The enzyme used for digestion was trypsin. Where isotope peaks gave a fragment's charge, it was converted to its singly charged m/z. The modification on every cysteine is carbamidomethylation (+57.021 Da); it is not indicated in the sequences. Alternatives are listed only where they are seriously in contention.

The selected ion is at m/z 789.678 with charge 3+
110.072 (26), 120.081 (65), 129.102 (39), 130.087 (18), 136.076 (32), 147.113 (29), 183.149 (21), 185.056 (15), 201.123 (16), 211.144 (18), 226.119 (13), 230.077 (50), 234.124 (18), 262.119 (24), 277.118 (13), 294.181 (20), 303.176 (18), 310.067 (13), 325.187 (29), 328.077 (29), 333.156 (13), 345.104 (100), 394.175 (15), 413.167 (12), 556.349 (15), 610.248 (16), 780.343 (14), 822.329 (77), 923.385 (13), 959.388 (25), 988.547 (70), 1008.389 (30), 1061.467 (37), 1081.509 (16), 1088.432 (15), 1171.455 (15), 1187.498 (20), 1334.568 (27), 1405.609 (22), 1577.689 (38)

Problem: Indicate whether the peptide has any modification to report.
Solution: Negative.

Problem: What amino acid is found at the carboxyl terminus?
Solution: Lysine, symbol K.

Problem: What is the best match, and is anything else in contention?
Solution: DNDINFATAAFVEHPDTDCSK
Confidence in the match: confident, 99%
Also possible: none

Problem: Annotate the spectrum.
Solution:
110.072 imm(H)
120.081 imm(F)
129.102 y1-18
130.087 y1-17
147.113 y1
230.077 b2
234.124 NF-28 internal
262.119 NF internal
328.077 b3-17
333.156 NFA internal
345.104 b3
394.175 y3
610.248 y5
780.343 y14-18(2+)
822.329 y7
959.388 y8
1088.432 y9
1187.498 y10
1334.568 y11
1405.609 y12
1577.689 y14

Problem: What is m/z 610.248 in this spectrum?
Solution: m/z 610.248 corresponds to y5, i.e. the last 5 residues (TDCSK), charge 1+.

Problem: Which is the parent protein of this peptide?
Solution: SFRICE_008279 (SFRICE_008279, A0A2H1WYU6, Spodoptera frugiperda), residues 604 to 624; number of other genes with the same peptide: 1.

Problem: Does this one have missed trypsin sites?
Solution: Zero.

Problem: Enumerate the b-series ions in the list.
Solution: b2 and b3.